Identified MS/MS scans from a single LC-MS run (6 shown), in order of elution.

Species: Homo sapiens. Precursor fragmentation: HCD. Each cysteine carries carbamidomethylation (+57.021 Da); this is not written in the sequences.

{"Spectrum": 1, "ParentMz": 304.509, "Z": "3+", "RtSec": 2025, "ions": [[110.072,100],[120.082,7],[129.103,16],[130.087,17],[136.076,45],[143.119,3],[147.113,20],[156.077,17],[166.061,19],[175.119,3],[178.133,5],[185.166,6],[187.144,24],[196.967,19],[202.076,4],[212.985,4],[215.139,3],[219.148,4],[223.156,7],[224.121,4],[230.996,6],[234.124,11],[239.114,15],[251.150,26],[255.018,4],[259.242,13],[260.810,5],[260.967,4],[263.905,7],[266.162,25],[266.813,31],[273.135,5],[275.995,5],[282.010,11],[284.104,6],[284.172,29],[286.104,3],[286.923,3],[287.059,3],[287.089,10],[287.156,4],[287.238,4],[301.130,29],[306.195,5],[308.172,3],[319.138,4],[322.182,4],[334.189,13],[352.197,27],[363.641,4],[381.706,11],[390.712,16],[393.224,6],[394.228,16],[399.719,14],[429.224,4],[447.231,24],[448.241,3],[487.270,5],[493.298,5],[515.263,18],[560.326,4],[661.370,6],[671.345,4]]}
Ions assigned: 110.072 imm. H; 136.076 imm. Y; 266.813 y6³⁺; 301.130 int. YH; 284.172 y2; 352.197 b3; 251.150 b2; 266.162 y2-H2O; 187.144 int. TL-CO; 447.231 y3; 147.113 y1; 515.263 int. HTLY; 130.087 y1-NH3; 129.103 y1-H2O; 390.712 y6-H2O²⁺; 239.114 int. HT; 399.719 y6²⁺; 334.189 b3-H2O; 223.156 a2; 661.370 y5; 273.135 int. YH-CO; 224.121 y3²⁺; 429.224 y3-H2O; 322.182 y5-H2O²⁺; 560.326 y4; 215.139 int. TL
Candidates, best first:
- LHTLYHK: 99%
Elemental formula: C43H66N12O10 | From protein: Golgi-associated PDZ and coiled-coil motif-containing protein (GOPC, Q9HD26)

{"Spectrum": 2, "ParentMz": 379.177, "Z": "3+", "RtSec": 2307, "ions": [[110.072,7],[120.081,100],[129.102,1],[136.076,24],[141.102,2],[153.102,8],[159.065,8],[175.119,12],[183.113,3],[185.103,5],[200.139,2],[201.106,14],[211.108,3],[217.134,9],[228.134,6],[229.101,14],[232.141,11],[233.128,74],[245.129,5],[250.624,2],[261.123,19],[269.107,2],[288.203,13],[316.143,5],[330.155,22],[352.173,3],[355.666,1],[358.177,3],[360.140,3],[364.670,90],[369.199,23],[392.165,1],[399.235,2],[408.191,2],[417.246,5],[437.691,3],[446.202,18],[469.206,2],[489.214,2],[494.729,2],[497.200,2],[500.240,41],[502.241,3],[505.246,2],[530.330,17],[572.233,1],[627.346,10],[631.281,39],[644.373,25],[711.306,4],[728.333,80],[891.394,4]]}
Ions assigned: 120.081 imm. F; 364.670 y6²⁺; 728.333 y6; 233.128 int. PY-CO; 500.240 y4; 631.281 y5; 136.076 imm. Y; 369.199 y3; 330.155 y8³⁺; 261.123 int. PY; 446.202 y7²⁺; 201.106 int. PM-CO; 229.101 int. PM; 175.119 y1; 232.141 y2; 217.134 a2; 110.072 imm. H; 316.143 y5²⁺; 185.103 y3²⁺; 245.129 b2; 711.306 y6-NH3; 891.394 y7; 437.691 y7-NH3²⁺; 352.173 y3-NH3; 358.177 int. PYP; 360.140 int. PMM; 269.107 int. MH; 250.624 y4²⁺; 489.214 int. PYPM; 497.200 int. PMMH; 408.191 b3; 505.246 b4; 494.729 y8²⁺; 392.165 int. YPM
Candidates, best first:
- FPYPMMHGR: 99%
Elemental formula: C52H74N14O11S2 | From protein: UPF0461 protein C5orf24 (C5orf24, Q7Z6I8)

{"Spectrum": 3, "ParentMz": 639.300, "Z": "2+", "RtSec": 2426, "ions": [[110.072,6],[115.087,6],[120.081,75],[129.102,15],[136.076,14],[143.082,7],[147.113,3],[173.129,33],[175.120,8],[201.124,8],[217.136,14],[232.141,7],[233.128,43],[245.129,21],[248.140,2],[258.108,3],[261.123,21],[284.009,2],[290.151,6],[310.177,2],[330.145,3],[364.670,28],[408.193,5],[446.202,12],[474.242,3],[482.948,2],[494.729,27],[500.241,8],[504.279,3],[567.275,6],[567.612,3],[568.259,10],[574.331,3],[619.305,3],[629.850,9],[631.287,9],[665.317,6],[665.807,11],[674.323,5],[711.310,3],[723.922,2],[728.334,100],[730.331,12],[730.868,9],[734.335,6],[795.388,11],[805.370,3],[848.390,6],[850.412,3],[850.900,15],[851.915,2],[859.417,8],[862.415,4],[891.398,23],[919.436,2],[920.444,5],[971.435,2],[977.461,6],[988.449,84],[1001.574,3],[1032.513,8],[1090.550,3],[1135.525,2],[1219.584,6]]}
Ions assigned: 728.334 y6; 988.449 y8; 120.081 imm. F; 233.128 int. PY-CO; 364.670 y6²⁺; 494.729 y8²⁺; 891.398 y7; 245.129 int. FP; 261.123 int. PY; 217.136 int. FP-CO; 136.076 imm. Y; 446.202 y7²⁺; 568.259 y9²⁺; 631.287 y5; 175.120 y1; 500.241 y4; 143.082 b2; 232.141 y2; 115.087 a2; 290.151 b3; 110.072 imm. H; 408.193 int. FPY; 711.310 y6-NH3; 1135.525 y9; 971.435 y8-NH3
Candidates, best first:
- AAFPYPMMHGR: 99%
Elemental formula: C58H84N16O13S2 | From protein: UPF0461 protein C5orf24 (C5orf24, Q7Z6I8)

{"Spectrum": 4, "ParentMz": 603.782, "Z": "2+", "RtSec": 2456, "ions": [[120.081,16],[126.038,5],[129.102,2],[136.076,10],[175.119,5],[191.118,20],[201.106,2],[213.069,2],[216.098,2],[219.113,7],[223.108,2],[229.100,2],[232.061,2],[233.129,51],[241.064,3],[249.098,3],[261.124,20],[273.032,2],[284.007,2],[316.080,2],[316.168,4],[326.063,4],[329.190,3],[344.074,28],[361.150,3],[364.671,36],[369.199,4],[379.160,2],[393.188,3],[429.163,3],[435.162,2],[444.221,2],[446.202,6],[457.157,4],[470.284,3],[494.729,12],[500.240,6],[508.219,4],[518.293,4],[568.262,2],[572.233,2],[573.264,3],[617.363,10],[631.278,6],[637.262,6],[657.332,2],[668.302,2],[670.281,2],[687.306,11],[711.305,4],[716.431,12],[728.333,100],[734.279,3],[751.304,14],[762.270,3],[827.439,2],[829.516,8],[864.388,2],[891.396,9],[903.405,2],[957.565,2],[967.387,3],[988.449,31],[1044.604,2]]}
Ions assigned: 728.333 y6; 233.129 int. PY-CO; 364.671 y6²⁺; 988.449 y8; 191.118 a2; 261.124 int. PY; 120.081 imm. F; 494.729 y8²⁺; 136.076 imm. Y; 891.396 y7; 219.113 b2; 500.240 y4; 446.202 y7²⁺; 631.278 y5; 175.119 y1; 316.168 b3; 711.305 y6-NH3; 369.199 y3; 229.100 int. PM; 201.106 int. PM-CO; 568.262 y9²⁺
Candidates, best first:
- AFPYPMMHGR: 99%
Elemental formula: C55H79N15O12S2 | From protein: UPF0461 protein C5orf24 (C5orf24, Q7Z6I8)

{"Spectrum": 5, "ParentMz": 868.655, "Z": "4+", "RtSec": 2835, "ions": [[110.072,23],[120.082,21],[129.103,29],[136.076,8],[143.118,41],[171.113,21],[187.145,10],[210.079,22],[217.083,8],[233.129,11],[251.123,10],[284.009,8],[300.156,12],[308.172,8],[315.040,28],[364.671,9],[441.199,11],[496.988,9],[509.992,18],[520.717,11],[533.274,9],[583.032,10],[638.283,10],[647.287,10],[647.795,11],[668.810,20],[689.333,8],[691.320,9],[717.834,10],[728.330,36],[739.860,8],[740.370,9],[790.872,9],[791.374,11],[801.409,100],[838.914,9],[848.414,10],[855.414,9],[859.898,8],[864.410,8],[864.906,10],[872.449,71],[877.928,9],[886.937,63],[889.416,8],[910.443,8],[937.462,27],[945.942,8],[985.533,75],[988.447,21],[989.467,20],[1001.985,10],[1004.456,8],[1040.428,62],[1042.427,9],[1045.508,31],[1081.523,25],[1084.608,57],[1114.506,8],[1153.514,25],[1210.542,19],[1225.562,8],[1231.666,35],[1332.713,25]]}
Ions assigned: 886.937 y16²⁺; 1040.428 b10; 143.118 a2; 1045.508 y19²⁺; 937.462 y17²⁺; 1153.514 b11; 110.072 imm. H; 171.113 b2; 1210.542 b12; 441.199 int. PLDD; 520.717 b10²⁺; 647.287 b13-H2O²⁺; 1001.985 y18²⁺; 533.274 y4; 877.928 y16-H2O²⁺; 864.410 parent-NH3⁴⁺; 1004.456 b20-NH3²⁺; 136.076 imm. Y
Candidates, best first:
- AVTDTHENGDLGTASETPLDDGASKLDDLHTLY: 90%
Elemental formula: C146H227N39O59 | From protein: Golgi-associated PDZ and coiled-coil motif-containing protein (GOPC, Q9HD26)

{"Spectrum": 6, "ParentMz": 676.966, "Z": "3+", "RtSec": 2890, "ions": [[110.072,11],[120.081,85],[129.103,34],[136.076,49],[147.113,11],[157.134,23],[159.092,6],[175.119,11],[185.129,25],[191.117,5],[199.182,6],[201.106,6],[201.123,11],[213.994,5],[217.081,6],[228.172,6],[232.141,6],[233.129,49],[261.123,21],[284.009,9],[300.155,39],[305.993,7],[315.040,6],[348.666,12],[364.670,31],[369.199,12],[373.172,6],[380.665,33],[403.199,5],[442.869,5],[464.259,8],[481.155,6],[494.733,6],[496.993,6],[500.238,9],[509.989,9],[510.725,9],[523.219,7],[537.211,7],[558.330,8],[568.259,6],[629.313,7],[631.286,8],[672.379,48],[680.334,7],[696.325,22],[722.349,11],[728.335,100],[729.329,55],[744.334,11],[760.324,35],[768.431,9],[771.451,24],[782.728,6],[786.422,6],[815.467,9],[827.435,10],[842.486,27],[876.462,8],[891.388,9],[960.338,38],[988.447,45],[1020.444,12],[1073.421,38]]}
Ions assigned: 728.335 y6; 120.081 imm. F; 136.076 imm. Y; 988.447 y8; 129.103 a1; 364.670 y6²⁺; 369.199 y3; 175.119 y1; 110.072 imm. H; 500.238 y4; 891.388 y7; 631.286 y5; 568.259 y9²⁺; 232.141 y2; 494.733 y8²⁺
Candidates, best first:
- [+43.0058]-LGYGCGTAAFPYPMMHGR: 99%
Elemental formula: C89H129N25O24S3 | From protein: UPF0461 protein C5orf24 (C5orf24, Q7Z6I8)